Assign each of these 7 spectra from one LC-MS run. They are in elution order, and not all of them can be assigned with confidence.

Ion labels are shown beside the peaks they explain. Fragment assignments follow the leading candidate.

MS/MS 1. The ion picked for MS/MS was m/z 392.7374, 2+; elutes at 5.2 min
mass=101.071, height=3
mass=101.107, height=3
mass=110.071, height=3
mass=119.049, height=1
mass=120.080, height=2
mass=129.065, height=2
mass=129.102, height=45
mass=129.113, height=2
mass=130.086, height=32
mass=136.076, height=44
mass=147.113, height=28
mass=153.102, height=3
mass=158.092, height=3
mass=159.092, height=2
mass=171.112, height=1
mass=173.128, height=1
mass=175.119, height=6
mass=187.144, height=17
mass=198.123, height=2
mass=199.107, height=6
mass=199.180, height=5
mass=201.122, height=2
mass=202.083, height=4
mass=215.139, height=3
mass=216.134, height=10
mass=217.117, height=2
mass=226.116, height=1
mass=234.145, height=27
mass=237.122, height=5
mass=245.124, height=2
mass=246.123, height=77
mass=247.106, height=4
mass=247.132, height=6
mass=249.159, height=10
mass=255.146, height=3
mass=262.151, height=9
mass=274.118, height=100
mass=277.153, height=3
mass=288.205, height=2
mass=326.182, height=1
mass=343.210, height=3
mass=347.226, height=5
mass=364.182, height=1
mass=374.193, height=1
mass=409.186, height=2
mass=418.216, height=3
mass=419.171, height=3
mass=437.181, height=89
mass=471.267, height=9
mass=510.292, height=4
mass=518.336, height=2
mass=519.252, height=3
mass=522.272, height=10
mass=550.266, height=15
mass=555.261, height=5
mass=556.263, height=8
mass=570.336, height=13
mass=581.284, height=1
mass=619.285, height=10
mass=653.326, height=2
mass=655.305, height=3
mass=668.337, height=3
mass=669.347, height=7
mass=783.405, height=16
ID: unassigned
Measured neutral mass: 783.460 Da

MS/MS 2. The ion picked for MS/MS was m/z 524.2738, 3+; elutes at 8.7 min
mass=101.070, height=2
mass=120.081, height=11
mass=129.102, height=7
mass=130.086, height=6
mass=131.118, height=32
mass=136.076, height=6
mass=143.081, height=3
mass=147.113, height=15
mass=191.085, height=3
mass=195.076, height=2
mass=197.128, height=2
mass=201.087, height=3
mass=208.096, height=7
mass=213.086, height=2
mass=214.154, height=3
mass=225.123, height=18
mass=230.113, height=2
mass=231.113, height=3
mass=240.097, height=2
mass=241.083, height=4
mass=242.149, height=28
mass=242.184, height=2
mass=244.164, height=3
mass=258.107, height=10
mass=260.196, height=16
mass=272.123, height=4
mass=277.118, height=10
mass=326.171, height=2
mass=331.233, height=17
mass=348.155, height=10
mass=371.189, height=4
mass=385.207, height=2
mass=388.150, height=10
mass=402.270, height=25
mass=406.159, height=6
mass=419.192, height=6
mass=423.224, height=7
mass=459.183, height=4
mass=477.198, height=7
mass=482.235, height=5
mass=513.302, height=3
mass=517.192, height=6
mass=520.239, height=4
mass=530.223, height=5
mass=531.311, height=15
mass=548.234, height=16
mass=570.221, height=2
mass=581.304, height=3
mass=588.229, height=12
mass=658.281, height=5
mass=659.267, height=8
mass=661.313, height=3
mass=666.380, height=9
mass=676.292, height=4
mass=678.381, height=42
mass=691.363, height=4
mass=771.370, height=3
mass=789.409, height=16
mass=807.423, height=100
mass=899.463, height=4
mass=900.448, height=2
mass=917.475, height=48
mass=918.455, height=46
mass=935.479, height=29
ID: unknown
Measured neutral mass: 1569.800 Da

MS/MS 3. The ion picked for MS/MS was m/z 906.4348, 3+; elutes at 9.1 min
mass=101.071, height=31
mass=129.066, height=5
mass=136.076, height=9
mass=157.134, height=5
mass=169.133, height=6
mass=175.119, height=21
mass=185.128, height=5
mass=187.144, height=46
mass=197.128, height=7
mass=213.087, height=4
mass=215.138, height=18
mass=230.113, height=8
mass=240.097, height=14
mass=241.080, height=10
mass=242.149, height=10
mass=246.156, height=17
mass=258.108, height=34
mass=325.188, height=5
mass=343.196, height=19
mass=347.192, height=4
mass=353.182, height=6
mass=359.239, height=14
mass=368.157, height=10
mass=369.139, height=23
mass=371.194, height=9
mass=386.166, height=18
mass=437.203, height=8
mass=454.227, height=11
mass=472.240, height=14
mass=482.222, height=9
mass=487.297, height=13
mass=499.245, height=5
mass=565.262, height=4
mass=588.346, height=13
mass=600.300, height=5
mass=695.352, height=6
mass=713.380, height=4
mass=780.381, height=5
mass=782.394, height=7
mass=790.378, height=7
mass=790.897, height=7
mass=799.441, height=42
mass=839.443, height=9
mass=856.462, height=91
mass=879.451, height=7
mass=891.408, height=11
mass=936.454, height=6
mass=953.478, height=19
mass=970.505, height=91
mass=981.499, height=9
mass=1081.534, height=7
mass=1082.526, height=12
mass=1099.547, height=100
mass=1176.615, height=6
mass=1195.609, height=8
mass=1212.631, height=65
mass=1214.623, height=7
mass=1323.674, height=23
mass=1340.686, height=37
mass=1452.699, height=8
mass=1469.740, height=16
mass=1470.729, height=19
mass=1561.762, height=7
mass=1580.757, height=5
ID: unassigned
Measured neutral mass: 2716.283 Da

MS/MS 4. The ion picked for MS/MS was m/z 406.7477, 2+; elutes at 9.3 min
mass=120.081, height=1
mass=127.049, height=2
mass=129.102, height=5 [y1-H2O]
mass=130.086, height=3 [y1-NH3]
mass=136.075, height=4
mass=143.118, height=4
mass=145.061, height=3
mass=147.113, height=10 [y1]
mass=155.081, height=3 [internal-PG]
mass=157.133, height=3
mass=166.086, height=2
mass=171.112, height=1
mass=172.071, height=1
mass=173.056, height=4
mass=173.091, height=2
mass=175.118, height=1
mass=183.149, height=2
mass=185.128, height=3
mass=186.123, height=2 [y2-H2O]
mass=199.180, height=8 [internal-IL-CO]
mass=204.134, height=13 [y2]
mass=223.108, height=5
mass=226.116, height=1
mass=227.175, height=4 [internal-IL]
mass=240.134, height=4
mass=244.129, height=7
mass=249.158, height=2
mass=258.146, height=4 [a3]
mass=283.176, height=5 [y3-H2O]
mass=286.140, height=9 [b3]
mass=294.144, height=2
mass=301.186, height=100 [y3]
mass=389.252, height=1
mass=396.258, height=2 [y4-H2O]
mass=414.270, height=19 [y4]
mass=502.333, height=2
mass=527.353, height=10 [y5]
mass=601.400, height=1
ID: EGVILPGK
Assignment confidence: 90%
Mods: none
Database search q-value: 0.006
Measured neutral mass: 811.481 Da

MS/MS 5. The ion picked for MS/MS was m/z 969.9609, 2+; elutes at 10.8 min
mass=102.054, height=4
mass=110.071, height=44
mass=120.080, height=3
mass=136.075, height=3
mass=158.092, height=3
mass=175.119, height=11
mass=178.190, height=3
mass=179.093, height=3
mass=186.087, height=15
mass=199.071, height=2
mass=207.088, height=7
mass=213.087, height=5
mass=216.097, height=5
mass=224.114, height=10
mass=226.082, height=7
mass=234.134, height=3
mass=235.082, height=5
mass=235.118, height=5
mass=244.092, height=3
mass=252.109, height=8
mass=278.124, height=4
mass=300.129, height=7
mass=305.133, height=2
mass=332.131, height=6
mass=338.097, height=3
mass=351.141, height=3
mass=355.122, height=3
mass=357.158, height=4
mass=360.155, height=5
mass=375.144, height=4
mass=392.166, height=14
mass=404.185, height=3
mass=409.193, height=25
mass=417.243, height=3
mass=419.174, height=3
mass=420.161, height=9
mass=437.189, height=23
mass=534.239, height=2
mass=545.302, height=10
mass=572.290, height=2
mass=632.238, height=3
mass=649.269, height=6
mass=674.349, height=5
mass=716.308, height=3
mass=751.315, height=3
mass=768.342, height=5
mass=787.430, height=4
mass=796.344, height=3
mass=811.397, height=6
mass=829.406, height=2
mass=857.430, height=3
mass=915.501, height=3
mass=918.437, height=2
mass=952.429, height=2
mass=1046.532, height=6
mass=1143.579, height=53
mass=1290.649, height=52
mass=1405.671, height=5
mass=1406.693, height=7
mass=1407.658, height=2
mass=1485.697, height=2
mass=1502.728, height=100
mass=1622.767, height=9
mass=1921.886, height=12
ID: unassigned
Measured neutral mass: 1937.907 Da

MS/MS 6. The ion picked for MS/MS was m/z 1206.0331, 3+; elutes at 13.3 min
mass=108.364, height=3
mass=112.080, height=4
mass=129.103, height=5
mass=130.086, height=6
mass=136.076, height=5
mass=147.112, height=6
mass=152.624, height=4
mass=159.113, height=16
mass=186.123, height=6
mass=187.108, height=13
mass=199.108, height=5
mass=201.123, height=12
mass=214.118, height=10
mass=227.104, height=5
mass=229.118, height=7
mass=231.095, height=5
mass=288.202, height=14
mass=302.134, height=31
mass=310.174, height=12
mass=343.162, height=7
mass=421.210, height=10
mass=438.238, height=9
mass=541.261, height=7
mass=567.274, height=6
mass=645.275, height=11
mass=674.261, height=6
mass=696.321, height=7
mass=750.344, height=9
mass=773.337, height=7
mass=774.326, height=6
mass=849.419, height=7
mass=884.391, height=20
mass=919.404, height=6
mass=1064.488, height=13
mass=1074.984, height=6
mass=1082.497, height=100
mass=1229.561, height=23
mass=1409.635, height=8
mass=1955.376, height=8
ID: no reliable match
Measured neutral mass: 3615.077 Da
Part of the spectrum fits: SVDLGNSDNMFFPTSTEEQYK (2+), giving y1 147.11; b2 187.11; b3 302.13; y2 310.17; y3 438.24; y4 567.27; y5 696.32; y9 1082.50; y10 1229.56

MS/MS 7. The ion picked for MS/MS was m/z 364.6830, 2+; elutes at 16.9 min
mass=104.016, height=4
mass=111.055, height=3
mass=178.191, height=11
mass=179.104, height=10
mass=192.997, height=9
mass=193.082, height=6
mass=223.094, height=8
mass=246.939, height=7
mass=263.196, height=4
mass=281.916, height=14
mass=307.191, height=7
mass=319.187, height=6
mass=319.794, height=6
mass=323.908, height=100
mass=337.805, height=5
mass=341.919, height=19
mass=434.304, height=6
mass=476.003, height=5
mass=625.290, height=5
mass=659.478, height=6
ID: not identified
Measured neutral mass: 727.351 Da

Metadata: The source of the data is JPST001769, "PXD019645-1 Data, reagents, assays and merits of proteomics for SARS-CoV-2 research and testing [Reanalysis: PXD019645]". Digested with trypsin. Acquired on Orbitrap Fusion Lumos.